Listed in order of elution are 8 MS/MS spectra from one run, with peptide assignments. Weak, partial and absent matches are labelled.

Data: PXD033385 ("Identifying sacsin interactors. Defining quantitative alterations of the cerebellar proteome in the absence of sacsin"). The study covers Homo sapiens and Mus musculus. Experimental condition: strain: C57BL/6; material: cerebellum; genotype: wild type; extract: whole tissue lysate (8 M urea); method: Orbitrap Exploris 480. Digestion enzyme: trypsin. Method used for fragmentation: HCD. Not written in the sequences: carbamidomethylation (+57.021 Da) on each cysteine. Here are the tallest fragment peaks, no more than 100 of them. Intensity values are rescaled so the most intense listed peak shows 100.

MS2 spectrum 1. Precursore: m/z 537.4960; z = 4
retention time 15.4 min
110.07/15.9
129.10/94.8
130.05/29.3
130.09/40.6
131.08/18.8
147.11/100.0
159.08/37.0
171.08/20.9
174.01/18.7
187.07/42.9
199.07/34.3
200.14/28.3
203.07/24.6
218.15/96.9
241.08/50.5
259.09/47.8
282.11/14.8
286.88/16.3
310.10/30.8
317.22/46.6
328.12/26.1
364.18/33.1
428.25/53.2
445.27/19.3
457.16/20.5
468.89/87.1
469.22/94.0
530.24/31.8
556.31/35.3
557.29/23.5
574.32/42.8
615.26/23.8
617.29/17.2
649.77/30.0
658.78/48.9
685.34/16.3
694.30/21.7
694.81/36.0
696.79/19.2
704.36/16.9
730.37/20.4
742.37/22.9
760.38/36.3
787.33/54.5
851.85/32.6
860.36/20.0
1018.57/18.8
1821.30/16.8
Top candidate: ES[Dehydrated]EEEEKKEESAGEEQVAK
Confidence: 0.15
Other possibilities: ESE[Dehydrated]EEEKKEESAGEEQVAK - 0.15; E[Dehydrated]SEEEEKKEESAGEEQVAK - 0.10; ESEEE[Dehydrated]EKKEESAGEEQVAK - 0.10
Peak identities (first sequence): {"129.10": "y1-H2O", "130.09": "y1-NH3", "131.08": "SA-CO internal", "147.11": "y1", "159.08": "SA internal", "171.08": "a2", "187.07": "GE internal", "199.07": "b2", "200.14": "y2-H2O", "218.15": "y2", "241.08": "EE-H2O internal", "259.09": "EE internal", "310.10": "b3-H2O", "317.22": "y3", "328.12": "b3", "428.25": "y4-NH3", "445.27": "y4", "457.16": "b4", "556.31": "y5-H2O", "557.29": "y5-NH3", "574.32": "y5", "615.26": "b10^2+", "649.77": "b11-H2O^2+", "658.78": "b11^2+", "685.34": "y6-H2O", "694.30": "b12^2+", "694.81": "b12^2+ iso1", "742.37": "y7-H2O", "760.38": "y7", "787.33": "b14^2+", "851.85": "b15^2+"}

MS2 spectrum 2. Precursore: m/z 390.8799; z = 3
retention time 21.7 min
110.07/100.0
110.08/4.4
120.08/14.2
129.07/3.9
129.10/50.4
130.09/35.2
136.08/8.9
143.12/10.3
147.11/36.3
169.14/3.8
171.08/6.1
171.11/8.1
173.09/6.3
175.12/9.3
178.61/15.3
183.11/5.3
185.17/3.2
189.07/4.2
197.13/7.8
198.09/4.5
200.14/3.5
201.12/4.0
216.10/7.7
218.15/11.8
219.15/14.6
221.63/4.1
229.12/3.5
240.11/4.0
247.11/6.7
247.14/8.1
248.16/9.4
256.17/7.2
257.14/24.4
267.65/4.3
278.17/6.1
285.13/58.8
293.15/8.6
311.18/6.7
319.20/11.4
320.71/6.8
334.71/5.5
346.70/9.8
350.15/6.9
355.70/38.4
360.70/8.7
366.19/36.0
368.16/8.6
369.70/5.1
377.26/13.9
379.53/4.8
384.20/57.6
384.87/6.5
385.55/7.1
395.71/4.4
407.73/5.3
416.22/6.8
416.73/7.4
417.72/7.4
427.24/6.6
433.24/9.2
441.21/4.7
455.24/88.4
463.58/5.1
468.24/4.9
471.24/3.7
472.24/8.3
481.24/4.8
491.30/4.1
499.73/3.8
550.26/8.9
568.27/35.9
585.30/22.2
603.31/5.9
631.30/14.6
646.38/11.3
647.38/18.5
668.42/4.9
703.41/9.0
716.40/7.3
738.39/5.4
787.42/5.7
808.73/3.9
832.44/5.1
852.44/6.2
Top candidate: HFVALST[Dehydrated]NTAK
Confidence: 0.60
Other possibilities: HFVALS[Dehydrated]TNTAK - 0.30
Peak identities (first sequence): {"110.07": "imm H", "120.08": "imm F", "129.10": "y1-H2O", "130.09": "y1-NH3", "143.12": "VA-CO internal", "147.11": "y1", "171.08": "ST[Dehydrated] internal", "171.11": "VA internal", "173.09": "TA internal", "198.09": "T[Dehydrated]N internal", "200.14": "y2-H2O", "201.12": "y2-NH3", "216.10": "NT internal", "218.15": "y2", "219.15": "FV-CO internal", "247.14": "FV internal", "257.14": "a2", "285.13": "b2", "293.15": "y6-H2O^2+", "319.20": "y3", "360.70": "b7-H2O^2+", "366.19": "b3-H2O", "369.70": "b7^2+", "384.20": "b3", "384.87": "p-H2O^3+", "416.22": "y4-NH3", "417.72": "b8-H2O^2+", "427.24": "a4", "433.24": "y4", "455.24": "b4", "468.24": "b9-H2O^2+", "585.30": "y6-H2O", "603.31": "y6", "716.40": "y7", "738.39": "b7", "787.42": "y8", "852.44": "b8"}

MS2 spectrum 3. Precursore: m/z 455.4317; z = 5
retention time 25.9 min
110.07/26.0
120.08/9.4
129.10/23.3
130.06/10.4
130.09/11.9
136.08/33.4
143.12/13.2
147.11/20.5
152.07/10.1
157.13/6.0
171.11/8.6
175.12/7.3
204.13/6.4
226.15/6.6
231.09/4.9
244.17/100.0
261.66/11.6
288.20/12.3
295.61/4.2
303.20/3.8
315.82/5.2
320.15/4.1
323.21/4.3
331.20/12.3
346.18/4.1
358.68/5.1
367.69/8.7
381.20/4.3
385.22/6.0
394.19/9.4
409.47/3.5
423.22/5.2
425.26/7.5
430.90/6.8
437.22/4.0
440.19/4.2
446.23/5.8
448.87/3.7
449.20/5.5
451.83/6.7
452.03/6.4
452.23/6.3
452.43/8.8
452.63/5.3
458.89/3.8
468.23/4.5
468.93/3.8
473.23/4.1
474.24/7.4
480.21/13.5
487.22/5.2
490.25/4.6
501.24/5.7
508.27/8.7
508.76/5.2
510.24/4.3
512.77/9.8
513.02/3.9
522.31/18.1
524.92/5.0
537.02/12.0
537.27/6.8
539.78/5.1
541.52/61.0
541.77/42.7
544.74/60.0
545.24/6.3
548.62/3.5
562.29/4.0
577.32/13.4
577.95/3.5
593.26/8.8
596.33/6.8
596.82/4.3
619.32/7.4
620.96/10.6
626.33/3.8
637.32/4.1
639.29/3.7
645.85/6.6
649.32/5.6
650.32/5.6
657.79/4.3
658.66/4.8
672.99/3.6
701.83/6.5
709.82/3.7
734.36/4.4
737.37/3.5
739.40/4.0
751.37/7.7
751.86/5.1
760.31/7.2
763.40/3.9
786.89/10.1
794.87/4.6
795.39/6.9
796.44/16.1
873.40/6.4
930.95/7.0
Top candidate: unidentified

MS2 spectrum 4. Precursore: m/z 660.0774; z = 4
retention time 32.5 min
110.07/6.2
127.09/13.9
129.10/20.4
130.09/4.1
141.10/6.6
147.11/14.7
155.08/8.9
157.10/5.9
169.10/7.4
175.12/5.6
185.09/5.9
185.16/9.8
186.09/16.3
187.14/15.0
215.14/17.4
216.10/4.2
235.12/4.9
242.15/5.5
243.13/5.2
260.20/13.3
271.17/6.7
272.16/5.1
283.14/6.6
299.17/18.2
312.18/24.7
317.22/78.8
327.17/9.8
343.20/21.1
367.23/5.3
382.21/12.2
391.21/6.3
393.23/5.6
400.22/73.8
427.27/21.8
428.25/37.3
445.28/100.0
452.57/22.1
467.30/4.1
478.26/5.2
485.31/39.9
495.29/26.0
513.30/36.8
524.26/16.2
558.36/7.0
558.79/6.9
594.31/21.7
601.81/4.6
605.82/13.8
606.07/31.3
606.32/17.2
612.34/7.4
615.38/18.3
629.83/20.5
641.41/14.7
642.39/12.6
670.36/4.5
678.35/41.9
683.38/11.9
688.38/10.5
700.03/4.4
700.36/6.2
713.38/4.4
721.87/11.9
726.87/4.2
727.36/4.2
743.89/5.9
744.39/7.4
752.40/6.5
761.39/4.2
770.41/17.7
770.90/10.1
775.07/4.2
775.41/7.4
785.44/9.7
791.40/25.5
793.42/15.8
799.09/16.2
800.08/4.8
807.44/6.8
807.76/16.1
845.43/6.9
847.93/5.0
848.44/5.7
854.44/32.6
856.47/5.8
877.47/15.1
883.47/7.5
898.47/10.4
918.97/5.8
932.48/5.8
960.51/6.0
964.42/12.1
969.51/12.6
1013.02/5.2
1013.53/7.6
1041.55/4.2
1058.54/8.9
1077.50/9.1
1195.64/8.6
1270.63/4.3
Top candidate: GPGSEEAATAALPARKPYVMDPDHR picked at isotope +1
Confidence: 0.90
Other possibilities: none in contention
Matched intensity: 11%
Peak identities: {"110.07": "imm H", "127.09": "a2", "155.08": "b2", "175.12": "y1", "312.18": "y2", "524.26": "y4", "670.36": "y18^3+", "791.40": "y13^2+", "847.93": "y14^2+", "848.44": "y14^2+ iso1", "883.47": "y15^2+", "918.97": "y16^2+", "960.51": "y17-H2O^2+", "969.51": "y17^2+"}

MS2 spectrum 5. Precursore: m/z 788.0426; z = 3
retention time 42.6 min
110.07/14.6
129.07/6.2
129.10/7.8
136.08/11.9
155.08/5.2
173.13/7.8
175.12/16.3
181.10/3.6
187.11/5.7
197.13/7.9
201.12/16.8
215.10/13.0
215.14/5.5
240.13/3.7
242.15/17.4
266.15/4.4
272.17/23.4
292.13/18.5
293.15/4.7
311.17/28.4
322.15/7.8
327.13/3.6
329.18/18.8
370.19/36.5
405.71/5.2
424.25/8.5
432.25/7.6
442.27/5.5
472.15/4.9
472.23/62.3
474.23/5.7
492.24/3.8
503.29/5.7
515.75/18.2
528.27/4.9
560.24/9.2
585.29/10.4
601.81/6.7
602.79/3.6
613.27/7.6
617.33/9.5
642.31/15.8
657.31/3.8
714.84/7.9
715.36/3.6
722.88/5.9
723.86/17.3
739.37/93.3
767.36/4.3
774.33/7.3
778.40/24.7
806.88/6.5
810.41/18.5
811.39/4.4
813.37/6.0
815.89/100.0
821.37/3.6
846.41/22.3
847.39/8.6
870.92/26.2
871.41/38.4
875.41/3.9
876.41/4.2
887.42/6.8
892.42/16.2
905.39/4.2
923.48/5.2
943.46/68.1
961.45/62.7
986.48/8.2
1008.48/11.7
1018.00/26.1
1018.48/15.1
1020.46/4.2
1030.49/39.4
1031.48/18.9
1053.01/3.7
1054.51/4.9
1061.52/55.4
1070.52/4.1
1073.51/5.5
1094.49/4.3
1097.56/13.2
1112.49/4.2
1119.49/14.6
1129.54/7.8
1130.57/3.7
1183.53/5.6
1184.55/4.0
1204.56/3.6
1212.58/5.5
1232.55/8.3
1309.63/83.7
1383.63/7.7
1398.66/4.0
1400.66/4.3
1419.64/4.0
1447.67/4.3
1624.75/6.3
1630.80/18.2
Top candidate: VDMPCSSKVDIVSPGGDNAGSLR picked at isotope +1
Confidence: 0.99
Other possibilities: none in contention
Matched intensity: 25%
Peak identities: {"175.12": "y1", "187.11": "a2", "215.10": "b2", "327.13": "PGGD internal", "329.18": "AGSL internal", "432.25": "y4", "472.23": "y10^2+", "503.29": "y5", "515.75": "y11^2+", "560.24": "b10^2+", "617.33": "y6", "657.31": "b12-H2O^2+", "806.88": "b16-NH3^2+", "846.41": "y9", "905.39": "b8", "943.46": "y10", "1008.48": "y20^2+", "1030.49": "y11", "1119.49": "b10", "1129.54": "y12", "1232.55": "b11", "1400.66": "b13-H2O"}

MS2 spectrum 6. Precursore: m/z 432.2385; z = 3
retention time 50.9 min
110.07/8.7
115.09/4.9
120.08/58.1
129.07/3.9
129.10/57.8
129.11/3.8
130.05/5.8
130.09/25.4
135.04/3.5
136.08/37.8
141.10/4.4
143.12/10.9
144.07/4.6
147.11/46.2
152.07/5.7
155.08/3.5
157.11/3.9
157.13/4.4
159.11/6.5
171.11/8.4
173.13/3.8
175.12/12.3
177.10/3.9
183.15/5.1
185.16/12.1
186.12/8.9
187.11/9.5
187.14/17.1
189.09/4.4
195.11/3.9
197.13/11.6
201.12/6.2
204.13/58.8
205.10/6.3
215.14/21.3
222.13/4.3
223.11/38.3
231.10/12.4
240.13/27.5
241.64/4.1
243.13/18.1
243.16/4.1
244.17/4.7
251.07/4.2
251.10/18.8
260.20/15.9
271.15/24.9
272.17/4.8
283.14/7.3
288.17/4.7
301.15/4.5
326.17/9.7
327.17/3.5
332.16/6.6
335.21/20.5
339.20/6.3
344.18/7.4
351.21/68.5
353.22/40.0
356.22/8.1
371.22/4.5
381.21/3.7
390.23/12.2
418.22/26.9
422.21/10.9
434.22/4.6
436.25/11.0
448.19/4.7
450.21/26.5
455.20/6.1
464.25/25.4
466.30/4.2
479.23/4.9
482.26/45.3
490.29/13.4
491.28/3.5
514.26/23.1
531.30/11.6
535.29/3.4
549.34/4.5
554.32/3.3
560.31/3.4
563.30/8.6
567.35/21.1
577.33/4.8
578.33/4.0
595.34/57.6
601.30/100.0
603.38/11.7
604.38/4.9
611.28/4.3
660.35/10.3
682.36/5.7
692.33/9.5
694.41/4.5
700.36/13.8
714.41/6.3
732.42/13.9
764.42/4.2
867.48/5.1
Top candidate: [Glu->pyro-Glu]-EKLELVSYFGK
Confidence: 0.75
Other possibilities: none in contention
Peak identities: {"120.08": "imm F", "129.10": "y1-H2O", "130.09": "y1-NH3", "136.08": "imm Y", "147.11": "y1", "177.10": "FG-CO internal", "186.12": "y2-H2O", "187.11": "y2-NH3", "204.13": "y2", "205.10": "FG internal", "215.14": "LE-CO internal", "222.13": "b2-H2O", "223.11": "b2-NH3", "240.13": "b2", "241.64": "b4^2+", "243.13": "LE internal", "251.10": "SY internal", "301.15": "y5^2+", "335.21": "b3-H2O", "351.21": "y3", "353.22": "b3", "356.22": "LEL internal", "464.25": "b4-H2O", "482.26": "b4", "514.26": "y4", "567.35": "a5", "577.33": "b5-H2O", "578.33": "b5-NH3", "595.34": "b5", "601.30": "y5", "682.36": "y6-H2O", "694.41": "b6", "700.36": "y6", "764.42": "b7-NH3"}

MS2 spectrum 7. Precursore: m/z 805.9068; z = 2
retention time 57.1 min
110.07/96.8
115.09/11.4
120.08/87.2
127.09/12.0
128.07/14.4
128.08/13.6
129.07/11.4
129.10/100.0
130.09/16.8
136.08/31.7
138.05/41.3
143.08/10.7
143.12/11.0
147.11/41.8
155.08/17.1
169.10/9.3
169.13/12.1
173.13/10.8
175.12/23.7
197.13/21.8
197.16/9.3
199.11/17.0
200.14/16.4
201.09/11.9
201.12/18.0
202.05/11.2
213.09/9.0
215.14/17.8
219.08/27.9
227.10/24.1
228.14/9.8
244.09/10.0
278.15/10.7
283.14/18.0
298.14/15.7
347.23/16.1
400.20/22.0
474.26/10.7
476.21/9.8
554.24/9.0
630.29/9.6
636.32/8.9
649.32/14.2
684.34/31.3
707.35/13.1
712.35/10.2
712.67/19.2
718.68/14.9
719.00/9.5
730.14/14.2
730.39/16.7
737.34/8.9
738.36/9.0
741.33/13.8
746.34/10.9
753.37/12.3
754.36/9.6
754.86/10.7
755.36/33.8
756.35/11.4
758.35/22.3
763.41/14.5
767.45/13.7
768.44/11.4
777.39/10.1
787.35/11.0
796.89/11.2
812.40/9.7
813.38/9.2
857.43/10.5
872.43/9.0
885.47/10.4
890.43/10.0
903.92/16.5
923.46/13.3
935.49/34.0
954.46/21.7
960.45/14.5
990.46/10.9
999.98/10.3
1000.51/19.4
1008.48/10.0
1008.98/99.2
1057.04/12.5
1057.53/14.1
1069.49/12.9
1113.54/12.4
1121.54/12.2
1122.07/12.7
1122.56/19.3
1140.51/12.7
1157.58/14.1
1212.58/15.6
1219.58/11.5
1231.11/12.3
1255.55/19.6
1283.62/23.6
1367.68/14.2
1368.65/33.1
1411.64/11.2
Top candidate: KLLDADAAYEELMK picked at isotope +1
Confidence: 0.90
Other possibilities: none in contention
Matched intensity: 19%
Peak identities: {"129.10": "y1-H2O", "130.09": "y1-NH3", "136.08": "imm Y", "147.11": "y1", "278.15": "y2", "649.32": "y5", "796.89": "p-NH3^2+", "812.40": "y6", "954.46": "y8", "1069.49": "y9", "1140.51": "y10", "1219.58": "b11", "1255.55": "y11", "1368.65": "y12"}

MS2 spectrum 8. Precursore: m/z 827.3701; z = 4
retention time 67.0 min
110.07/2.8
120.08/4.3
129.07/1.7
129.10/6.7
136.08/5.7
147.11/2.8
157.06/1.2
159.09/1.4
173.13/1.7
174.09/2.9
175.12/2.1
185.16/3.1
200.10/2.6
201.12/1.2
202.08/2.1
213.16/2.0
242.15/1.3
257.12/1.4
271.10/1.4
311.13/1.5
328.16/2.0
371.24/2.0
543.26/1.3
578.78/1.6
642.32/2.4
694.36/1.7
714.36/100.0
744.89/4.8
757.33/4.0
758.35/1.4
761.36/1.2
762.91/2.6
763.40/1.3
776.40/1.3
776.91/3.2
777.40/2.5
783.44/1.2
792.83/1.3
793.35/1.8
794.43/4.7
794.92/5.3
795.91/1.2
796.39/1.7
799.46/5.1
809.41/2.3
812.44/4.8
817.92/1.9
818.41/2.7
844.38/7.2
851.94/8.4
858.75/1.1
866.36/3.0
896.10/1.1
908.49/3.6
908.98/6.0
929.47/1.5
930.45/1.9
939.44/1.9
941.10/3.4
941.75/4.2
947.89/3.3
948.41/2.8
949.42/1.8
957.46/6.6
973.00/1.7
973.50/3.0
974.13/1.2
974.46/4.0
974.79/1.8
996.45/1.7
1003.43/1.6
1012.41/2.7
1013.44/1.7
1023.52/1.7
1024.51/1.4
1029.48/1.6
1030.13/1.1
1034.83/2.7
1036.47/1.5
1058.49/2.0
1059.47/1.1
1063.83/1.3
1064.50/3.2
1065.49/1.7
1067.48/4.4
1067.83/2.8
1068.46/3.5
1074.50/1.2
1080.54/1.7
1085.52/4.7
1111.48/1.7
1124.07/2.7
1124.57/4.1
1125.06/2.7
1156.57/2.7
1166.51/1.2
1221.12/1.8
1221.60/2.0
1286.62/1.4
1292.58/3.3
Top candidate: RQDLEDSLQAQQYFADANEAESW[Dioxidation]M[Oxidation]REK
Confidence: 0.35
Other possibilities: none in contention
Peak identities: {"120.08": "imm F", "129.10": "y1-H2O", "136.08": "imm Y", "147.11": "y1", "159.09": "imm W", "543.26": "b9^2+", "578.78": "b10^2+", "642.32": "b5", "757.33": "b6", "792.83": "y13^2+", "844.38": "b7", "866.36": "y14^2+", "929.47": "a8", "939.44": "b8-H2O", "947.89": "y15^2+", "957.46": "b8", "1003.43": "y16-NH3^2+", "1013.44": "y7", "1085.52": "b9", "1111.48": "y18^2+", "1156.57": "b10", "1166.51": "y19-H2O^2+"}